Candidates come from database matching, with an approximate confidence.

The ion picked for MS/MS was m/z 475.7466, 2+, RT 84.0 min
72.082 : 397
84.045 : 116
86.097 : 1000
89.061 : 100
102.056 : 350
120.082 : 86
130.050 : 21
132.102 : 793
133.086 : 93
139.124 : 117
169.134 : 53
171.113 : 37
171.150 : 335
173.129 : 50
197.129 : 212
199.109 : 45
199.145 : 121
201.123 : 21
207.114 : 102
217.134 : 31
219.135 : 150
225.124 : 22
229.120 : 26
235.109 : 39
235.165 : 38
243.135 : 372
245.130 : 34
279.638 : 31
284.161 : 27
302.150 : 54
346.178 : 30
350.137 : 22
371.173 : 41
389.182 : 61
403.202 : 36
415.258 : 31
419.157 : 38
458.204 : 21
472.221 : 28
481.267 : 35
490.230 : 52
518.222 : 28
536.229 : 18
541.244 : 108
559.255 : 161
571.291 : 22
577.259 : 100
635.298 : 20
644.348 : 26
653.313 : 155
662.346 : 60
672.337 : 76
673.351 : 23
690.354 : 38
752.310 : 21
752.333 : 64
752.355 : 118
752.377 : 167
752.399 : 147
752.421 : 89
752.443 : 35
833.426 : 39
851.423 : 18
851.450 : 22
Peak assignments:
86.10 immonium L/I
132.10 y1
243.14 y2-H2O
102.06 immonium E
752.38 y7
559.26 b6-H2O
84.05 immonium E-H2O
577.26 b6
120.08 immonium F
672.34 b7-H2O
389.18 PFGS internal
302.15 PFG internal
490.23 b5
173.13 SI-CO internal
199.11 b2
690.35 b7
171.11 a2
403.20 b4
245.13 PF internal
217.13 PF-CO internal
346.18 b3
472.22 b5-H2O
201.12 SI internal
Best candidate: TPFGSSIEL, 99%
PTMs: none
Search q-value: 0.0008
Residues whose order the peaks leave open: T1-P2

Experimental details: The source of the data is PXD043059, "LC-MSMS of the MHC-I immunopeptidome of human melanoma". Sample source (organism): Homo sapiens. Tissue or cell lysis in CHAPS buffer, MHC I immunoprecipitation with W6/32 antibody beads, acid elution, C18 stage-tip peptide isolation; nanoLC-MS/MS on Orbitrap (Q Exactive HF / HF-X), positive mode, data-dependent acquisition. Conditions of this sample: extract: MHC class I immunoprecipitated peptides. The spectra come from peptides that were not subjected to protease digestion.